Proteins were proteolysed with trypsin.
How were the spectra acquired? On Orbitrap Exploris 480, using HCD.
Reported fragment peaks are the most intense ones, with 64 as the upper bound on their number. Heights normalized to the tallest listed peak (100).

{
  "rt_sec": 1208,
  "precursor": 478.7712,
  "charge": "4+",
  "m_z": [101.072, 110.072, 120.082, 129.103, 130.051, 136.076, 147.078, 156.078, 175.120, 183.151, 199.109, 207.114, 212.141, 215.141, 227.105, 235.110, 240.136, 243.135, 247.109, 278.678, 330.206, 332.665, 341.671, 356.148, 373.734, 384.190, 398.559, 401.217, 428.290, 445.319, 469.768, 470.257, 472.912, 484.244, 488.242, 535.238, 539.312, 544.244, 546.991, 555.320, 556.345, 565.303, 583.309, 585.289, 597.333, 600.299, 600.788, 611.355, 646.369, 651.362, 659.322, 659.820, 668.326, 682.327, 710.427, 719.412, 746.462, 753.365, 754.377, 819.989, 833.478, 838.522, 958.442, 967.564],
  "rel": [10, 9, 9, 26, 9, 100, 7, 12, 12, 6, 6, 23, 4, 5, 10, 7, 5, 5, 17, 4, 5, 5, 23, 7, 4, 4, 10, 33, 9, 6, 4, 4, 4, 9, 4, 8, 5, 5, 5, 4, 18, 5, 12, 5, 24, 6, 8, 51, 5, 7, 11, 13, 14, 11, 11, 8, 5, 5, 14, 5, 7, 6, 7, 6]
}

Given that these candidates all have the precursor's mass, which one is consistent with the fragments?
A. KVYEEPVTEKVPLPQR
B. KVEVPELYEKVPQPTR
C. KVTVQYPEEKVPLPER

Pick C, KVTVQYPEEKVPLPER. Ion types: b and y; matched: 1 for A, 1 for B and 13 for C.

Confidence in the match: 99%
Fragment matches: [(175.12, "y1"), (401.22, "y3"), (611.36, "y5"), (710.43, "y6"), (838.52, "y7"), (967.56, "y8"), (597.33, "y10^2"), (398.56, "y10^3"), (428.29, "b4"), (556.35, "b5"), (278.68, "b5^2"), (719.41, "b6"), (651.36, "b11^2"), (384.19, "y3-NH3"), (199.11, "PE-CO internal"), (227.11, "PE internal"), (356.15, "PEE internal"), (484.24, "PEEK internal"), (583.31, "PEEKV internal"), (101.07, "Q immonium"), (136.08, "Y immonium")]